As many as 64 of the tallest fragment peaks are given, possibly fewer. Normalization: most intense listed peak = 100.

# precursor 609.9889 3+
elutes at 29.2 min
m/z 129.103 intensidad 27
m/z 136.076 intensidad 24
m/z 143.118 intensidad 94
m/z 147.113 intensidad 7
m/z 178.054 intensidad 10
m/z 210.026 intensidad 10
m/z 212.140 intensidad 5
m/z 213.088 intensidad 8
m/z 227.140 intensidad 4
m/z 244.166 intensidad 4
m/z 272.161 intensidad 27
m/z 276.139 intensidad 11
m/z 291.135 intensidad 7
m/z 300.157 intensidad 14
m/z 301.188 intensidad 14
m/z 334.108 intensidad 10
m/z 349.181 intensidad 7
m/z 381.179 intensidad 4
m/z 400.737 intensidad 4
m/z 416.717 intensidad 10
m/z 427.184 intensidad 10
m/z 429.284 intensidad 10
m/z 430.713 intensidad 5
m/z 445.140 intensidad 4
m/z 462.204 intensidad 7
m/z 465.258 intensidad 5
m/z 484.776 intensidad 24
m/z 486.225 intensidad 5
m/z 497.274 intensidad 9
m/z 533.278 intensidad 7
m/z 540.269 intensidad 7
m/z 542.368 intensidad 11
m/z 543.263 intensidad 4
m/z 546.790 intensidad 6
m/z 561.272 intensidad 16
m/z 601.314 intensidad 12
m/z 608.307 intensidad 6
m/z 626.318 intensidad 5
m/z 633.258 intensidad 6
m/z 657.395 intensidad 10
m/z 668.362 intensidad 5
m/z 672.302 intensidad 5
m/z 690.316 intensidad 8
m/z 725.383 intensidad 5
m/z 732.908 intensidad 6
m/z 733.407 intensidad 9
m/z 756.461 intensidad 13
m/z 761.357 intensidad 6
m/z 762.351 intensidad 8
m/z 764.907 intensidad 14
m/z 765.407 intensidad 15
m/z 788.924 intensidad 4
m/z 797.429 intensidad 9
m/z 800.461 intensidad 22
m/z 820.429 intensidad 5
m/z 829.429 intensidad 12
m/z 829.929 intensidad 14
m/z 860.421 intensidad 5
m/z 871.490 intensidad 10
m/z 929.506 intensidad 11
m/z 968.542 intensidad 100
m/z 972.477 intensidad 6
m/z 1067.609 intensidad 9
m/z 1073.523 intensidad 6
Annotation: y(1) (147.11), y(2) (244.17), y(3) (301.19), y(4) (429.28), y(5) (542.37), y(6) (657.40), y(7) (756.46), y(8) (871.49), y(9) (968.54), y(9)++ (484.78), y(10) (1067.61), y(14)++ (764.91), y(15)++ (829.43), b(2) (300.16), b(4) (486.23), b(5) (633.26), b(6) (761.36), b(6)++ (381.18), b(7) (860.42), b(7)++ (430.71), y(1)-H2O (129.10), y(2)-NH3 (227.14), y(14)-CH4SO++ (732.91), y(15)-CH4SO++ (797.43), y(15)-H2O++ (820.43), a(1) (143.12), a(2) (272.16), internal-PD (213.09), internal-M[+15.9949]K (276.14), internal-GEM[+15.9949] (334.11), internal-PDVD (427.18), internal-GEM[+15.9949]K (462.20), internal-PDVDI (540.27), internal-PDVDIK (668.36), y(14)-CH4SO++ M+1 (733.41), y(14)++ M+1 (765.41), y(15)++ M+1 (829.93)
Top candidate: [+57.0215]-IEGEM[+15.9949]KVPDVDIKGPK (70%); or IE[+57.0215]GEM[+15.9949]KVPDVDIKGPK (10%)
Same sequence; the site is what is uncertain.
Species: Mus musculus

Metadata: Sample: Mus musculus. The sample: material: keratinocytes; genotype: Cre-inducible TurboID-MAP3K1 transgenic. The proteins underwent trypsin digestion. For these measurements the instrument was Orbitrap Eclipse and fragmentation was done by HCD.